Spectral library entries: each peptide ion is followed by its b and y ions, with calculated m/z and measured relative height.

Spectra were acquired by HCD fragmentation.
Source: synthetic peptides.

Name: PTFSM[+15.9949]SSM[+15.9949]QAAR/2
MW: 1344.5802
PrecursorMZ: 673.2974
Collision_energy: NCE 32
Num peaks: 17
175.119 47 y1
199.108 100 b2
246.156 18 y2
317.193 21 y3
346.176 12 b3
433.208 21 b4
445.252 17 y4
500.713 16 y9++
574.247 20 y10++
580.244 15 b5
592.287 16 y5
679.319 38 y6
766.351 75 y7
913.387 35 y8
1000.419 85 y9
1147.487 46 y10
1248.535 24 y11

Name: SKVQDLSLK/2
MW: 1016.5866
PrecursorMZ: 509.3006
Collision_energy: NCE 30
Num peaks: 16
147.113 19 y1
216.134 45 b2
260.197 6 y2
315.203 19 b3
347.229 11 y3
401.737 1 y7++
443.261 2 b4
460.313 20 y4
465.785 18 y8++
558.288 8 b5
575.340 15 y5
671.372 3 b6
703.398 44 y6
758.404 5 b7
802.467 100 y7
871.488 6 b8

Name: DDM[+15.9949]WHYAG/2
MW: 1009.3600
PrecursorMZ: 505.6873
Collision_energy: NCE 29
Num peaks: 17
147.076 66 y2
231.061 84 b2
310.140 30 y3
351.121 18 b5++
378.097 84 b3
390.660 47 y6++
432.653 39 b6++
447.199 72 y4
448.174 22 y7++
468.171 31 b7++
564.176 7 b4
633.278 100 y5
701.235 67 b5
780.313 77 y6
864.298 32 b6
895.340 6 y7
935.335 6 b7

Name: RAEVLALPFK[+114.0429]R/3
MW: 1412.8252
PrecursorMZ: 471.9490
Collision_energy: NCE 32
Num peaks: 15
175.119 4 y1
285.174 2 b5++
320.692 1 b6++
331.193 33 y4++
357.188 3 b3
387.735 2 y5++
417.257 5 y2
456.257 15 b4
564.325 16 y3
569.341 26 b5
640.378 81 b6
661.378 100 y4
753.462 14 b7
774.462 4 y5
845.499 4 y6

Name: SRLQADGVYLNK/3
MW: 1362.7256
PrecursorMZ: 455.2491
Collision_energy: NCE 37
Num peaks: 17
147.113 21 y1
243.145 17 b4++
261.156 100 y2
269.155 7 y4++
278.664 1 b5++
357.224 35 b3
374.240 73 y3
485.283 74 b4
537.303 81 y4
556.320 28 b5
636.372 5 y5
671.347 45 b6
693.393 15 y6
728.369 75 b7
808.420 5 y7
827.437 7 b8
879.457 1 y8

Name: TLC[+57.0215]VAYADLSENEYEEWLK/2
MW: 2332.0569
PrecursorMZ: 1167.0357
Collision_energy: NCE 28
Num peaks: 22
147.113 9 y1
215.139 29 b2
260.197 26 y2
375.170 72 b3
446.276 32 y3
474.238 32 b4
545.275 41 b5
575.319 27 y4
704.361 28 y5
708.339 33 b6
779.376 13 b7
867.425 12 y6
894.403 28 b8
1007.487 28 b9
1110.510 42 y8
1239.553 39 y9
1326.585 100 y10
1439.669 45 y11
1554.696 66 y12
1625.733 71 y13
1788.796 25 y14
1859.833 12 y15

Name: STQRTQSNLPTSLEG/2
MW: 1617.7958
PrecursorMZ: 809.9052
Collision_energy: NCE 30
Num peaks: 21
205.082 7 y2
318.166 4 y3
405.198 2 y4
452.218 5 b8++
473.247 2 b4
508.760 14 b9++
557.286 5 b10++
574.294 2 b5
603.298 35 y6
607.810 3 b11++
651.326 7 b12++
702.353 10 b6
707.868 2 b13++
716.383 4 y7
789.385 5 b7
903.428 22 b8
1016.512 100 b9
1214.612 11 b11
1301.644 8 b12
1302.665 5 y12
1414.729 4 b13

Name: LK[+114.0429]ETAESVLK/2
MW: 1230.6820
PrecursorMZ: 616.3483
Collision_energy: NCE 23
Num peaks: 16
147.113 9 y1
260.197 8 y2
356.229 31 b2
446.297 9 y4
485.272 13 b3
559.806 47 y9++
575.340 5 y5
586.320 4 b4
646.377 8 y6
747.425 30 y7
786.399 8 b6
873.431 3 b7
876.467 100 y8
972.500 11 b8
1085.584 16 b9
1118.605 3 y9

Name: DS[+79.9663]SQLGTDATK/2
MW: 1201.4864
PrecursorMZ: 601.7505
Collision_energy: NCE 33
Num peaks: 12
147.113 9 y1
248.160 11 y2
283.033 3 b2
319.198 11 y3
417.222 1 y8++
434.225 7 y4
498.123 3 b4
535.272 11 y5
592.294 100 y6
705.378 73 y7
833.436 14 y8
920.468 5 y9